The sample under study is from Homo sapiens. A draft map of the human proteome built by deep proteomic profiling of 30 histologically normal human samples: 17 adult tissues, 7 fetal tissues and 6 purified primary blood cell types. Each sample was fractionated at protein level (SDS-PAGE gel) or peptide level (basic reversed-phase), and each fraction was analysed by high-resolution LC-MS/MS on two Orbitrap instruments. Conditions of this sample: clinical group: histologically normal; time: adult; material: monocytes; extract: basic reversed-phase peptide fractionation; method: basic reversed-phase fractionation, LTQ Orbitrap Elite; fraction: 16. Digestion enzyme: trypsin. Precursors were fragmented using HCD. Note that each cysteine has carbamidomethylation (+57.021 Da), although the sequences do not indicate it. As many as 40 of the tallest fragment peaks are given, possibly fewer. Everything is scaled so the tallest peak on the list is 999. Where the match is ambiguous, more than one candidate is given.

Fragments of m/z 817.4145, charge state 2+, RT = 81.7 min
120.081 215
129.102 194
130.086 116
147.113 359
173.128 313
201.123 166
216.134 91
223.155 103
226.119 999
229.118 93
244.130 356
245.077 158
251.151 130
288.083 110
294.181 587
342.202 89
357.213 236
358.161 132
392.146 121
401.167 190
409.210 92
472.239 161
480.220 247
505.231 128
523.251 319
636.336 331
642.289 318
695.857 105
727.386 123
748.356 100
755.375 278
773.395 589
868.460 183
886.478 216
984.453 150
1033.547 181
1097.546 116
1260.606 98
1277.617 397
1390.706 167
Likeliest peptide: (+43.01)-SIIDEFLHINDFK (0.99)
Modified residues: carbamylation on the N-terminus; Elemental formula: C75H112N18O23; Monoisotopic mass: 1632.8148 Da; Error: -0.2 ppm; Share of listed intensity explained: 81%; Protein's organism: Homo sapiens; Precursor neutral mass: 1632.814 Da
Labelled peaks: immonium F = 120.081 | y(1)-H2O = 129.102 | y(1)-NH3 = 130.086 | y(1) = 147.113 | internal-ID-CO = 201.123 | a(2) = 216.134 | internal-LH-CO = 223.155 | b(2)-H2O = 226.119 | internal-ID = 229.118 | b(2) = 244.130 | internal-DE = 245.077 | internal-LH = 251.151 | y(2) = 294.181 | internal-IID = 342.202 | b(3) = 357.213 | internal-IDE = 358.161 | internal-DEF = 392.146 | y(3) = 409.210 | b(4) = 472.239 | internal-HIND = 480.220 | internal-IDEF = 505.231 | y(4) = 523.251 | y(5) = 636.336 | y(11)++ = 695.857 | b(6) = 748.356 | y(6) = 773.395 | y(7)-H2O = 868.460 | y(7) = 886.478 | y(8) = 1033.547 | y(10) = 1277.617 | y(11) = 1390.706